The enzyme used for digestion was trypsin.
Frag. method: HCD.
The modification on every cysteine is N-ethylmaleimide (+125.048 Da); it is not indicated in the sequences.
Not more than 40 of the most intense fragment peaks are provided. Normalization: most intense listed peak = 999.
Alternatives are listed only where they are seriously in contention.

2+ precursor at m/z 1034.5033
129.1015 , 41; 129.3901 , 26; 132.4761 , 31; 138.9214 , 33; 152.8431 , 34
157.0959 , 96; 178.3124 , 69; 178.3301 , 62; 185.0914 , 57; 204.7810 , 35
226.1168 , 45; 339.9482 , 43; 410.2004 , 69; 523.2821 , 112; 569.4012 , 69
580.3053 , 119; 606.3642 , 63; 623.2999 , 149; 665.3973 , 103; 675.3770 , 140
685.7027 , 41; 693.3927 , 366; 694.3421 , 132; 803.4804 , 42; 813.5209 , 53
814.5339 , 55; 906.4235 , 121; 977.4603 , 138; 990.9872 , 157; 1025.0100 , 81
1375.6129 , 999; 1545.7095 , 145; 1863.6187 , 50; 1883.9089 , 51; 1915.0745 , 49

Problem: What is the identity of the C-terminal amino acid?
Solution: Lysine (K)

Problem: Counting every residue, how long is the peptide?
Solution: It has 19 residues.

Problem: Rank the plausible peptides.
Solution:
1. SPPQLGIPWDAPDAPEYSK (prob. 99%)

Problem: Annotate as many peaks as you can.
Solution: y1-18 129.1015, a2 157.0959, b2 185.0914, internal-PQ 226.1168, b4 410.2004, b5 523.2821, b6 580.3053, y5 623.2999, a7 665.3973, b7-18 675.3770, b7 693.3927, y6 694.3421, y8 906.4235, y9 977.4603, y18^2 990.9872, y12 1375.6129, y14 1545.7095, y17 1883.9089

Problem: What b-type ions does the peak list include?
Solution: b2, b4, b5, b6 and b7.

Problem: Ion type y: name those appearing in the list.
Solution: y5, y6, y8, y9, y12, y14, y17 and y18.

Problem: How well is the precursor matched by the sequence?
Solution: Computed m/z 1034.5047, giving -1.4 ppm error.